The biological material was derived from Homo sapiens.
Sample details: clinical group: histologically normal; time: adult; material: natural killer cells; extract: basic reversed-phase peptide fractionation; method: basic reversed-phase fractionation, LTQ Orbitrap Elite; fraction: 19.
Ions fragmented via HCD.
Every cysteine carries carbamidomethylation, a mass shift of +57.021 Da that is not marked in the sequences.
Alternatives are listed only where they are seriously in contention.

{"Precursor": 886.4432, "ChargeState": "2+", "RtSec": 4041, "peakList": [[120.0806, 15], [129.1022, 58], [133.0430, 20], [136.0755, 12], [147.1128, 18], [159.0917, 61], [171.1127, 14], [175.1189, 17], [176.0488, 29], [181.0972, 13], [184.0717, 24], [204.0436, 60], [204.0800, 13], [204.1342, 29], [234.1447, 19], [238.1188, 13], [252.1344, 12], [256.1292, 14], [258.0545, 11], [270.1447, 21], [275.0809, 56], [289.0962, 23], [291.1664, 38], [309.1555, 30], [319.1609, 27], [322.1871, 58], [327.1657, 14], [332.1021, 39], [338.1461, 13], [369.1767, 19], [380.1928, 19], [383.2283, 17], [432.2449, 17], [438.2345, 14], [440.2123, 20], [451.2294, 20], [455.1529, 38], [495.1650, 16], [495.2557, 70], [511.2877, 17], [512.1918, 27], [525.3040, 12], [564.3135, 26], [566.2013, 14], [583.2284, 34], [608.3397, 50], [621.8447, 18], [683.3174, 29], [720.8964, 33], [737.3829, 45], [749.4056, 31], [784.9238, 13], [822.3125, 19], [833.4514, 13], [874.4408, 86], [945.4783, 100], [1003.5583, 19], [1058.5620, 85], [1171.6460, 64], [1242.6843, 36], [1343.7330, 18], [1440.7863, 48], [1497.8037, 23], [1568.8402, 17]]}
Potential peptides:
  [+43.0058]-CAGPTALLAHEIGFGSK 0.99
PTMs: carbamylation on the N-terminus
Formula: C77H122N22O24S
Monoisotopic mass: 1770.8723 Da
Precursor mass error: -0.3 ppm
Cleavages seen: 16 of 16
Observed mass: 1770.872 Da
Stretches of unproven order: none
Identified fragments: 945.4783 y(9), 874.4408 y(8), 1058.5620 y(10), 495.2557 y(5), 1171.6460 y(11), 204.0436 b(1), 129.1022 y(1)-H2O, 322.1871 internal LAH, 275.0809 b(2), 608.3397 y(6), 1440.7863 y(14), 737.3829 y(7), 332.1021 b(3), 291.1664 y(3), 1242.6843 y(12), 583.2284 b(6)-H2O, 720.8964 y(14)^2, 749.4056 y(15)^2, 176.0488 a(1), 512.1918 b(5)-H2O, 1497.8037 y(15), 270.1447 internal PTA, 451.2294 internal LAHE, 133.0430 Imm-C(cam), 234.1447 y(2), 380.1928 internal HEI, 1343.7330 y(13), 147.1128 y(1), 621.8447 y(12)^2, 383.2283 internal PTAL, 1568.8402 y(16), 120.0806 Imm-F, 256.1292 internal GPT, 327.1657 internal AGPT, 171.1127 internal IG, 438.2345 y(4), 784.9238 y(16)^2, 338.1461 internal AHE, 238.1188 internal GPT-H2O, 252.1344 internal PTA-H2O